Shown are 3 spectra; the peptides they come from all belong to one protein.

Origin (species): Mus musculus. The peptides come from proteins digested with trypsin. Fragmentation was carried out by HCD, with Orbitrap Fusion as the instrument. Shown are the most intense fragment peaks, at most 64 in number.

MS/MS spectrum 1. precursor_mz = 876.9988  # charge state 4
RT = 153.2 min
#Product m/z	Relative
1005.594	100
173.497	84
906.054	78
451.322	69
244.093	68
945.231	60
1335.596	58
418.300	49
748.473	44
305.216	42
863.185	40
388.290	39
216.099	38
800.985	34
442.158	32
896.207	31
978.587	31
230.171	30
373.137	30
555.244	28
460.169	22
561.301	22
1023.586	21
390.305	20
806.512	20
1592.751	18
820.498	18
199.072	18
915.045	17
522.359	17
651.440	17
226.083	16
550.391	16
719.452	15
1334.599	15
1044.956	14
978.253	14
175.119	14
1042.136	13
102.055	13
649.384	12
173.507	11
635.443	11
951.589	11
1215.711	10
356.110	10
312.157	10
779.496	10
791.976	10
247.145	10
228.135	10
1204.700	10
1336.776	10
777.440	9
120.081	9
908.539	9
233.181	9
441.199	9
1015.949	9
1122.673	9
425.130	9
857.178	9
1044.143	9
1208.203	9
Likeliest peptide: NEESLVFVQTDK(tmtpro)PIYK(tmtpro)PEQTVK(tmtpro) (prob. 99%)
Fragment ions:
102.055  imm(E)
120.081  imm(F)
216.099  a2
226.083  b2-H2O
228.135  VQ internal
244.093  b2
247.145  VF internal
305.216  intact tag
356.110  b3-NH3
373.137  b3
442.158  b4-H2O
451.322  y1
460.169  b4
550.391  y2
555.244  b5-H2O
649.384  TDK(tmtpro) internal
651.440  y3
719.452  y7²⁺
748.473  y11³⁺
777.440  QTDK(tmtpro) internal
779.496  y4
791.976  y8-H2O²⁺
800.985  y8²⁺
806.512  K(tmtpro)PIY internal
820.498  y13³⁺
863.185  y14³⁺
896.207  y15³⁺
906.054  y10²⁺
908.539  y5
945.231  y16³⁺
978.253  y17³⁺
978.587  y17³⁺ 13C
1005.594  y6
1015.949  y18³⁺
1044.956  y19³⁺

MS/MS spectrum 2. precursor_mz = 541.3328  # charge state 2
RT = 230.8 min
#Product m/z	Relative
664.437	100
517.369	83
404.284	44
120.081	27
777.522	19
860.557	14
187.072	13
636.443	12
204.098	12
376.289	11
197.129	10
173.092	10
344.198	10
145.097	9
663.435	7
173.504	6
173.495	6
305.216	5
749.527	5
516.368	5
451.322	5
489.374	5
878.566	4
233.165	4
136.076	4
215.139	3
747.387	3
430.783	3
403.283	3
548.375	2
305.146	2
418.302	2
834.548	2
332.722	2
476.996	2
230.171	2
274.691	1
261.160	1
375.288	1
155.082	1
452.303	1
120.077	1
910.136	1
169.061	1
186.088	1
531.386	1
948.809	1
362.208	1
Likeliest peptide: (tmtpro)-VIFITAN (prob. 95%)
Fragment ions:
120.081  imm(F)
145.097  TA-CO internal
155.082  TA-H2O internal
173.092  TA internal
186.088  y2-H2O
187.072  y2-NH3
197.129  IT-H2O internal
204.098  y2
215.139  IT internal
233.165  IF-CO internal
261.160  IF internal
305.146  y3
305.216  intact tag
344.198  FIT-H2O internal
362.208  FIT internal
376.289  a1
404.284  b1
489.374  a2
517.369  b2
636.443  a3
664.437  b3
749.527  a4
777.522  b4
860.557  b5-H2O
878.566  b5

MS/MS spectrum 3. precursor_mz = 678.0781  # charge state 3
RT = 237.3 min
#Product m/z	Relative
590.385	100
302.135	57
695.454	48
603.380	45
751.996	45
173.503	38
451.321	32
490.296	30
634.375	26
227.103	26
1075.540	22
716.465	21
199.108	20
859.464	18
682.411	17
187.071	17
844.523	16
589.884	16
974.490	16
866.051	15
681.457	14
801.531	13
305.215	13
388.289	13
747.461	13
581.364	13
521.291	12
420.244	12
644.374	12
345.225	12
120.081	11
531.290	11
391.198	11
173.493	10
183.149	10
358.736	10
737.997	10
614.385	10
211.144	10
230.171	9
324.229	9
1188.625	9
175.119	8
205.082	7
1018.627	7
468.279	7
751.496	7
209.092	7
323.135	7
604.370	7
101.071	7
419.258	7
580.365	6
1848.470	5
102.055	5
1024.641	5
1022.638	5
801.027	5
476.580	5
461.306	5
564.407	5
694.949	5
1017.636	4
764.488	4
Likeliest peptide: (tmtpro)-DTIIK(tmtpro)PLLVEPEG (prob. 99%)
Fragment ions:
102.055  imm(E)
187.071  y2-H2O
205.082  y2
302.135  y3
305.215  intact tag
324.229  PLL internal
420.244  b1
521.291  b2
590.385  b5²⁺
634.375  b3
695.454  b7²⁺
747.461  b4
751.996  b8²⁺
801.531  b9²⁺
866.051  b10²⁺

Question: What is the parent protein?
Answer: Alpha-2-macroglobulin (A2M, Q7SIH1, Bos taurus).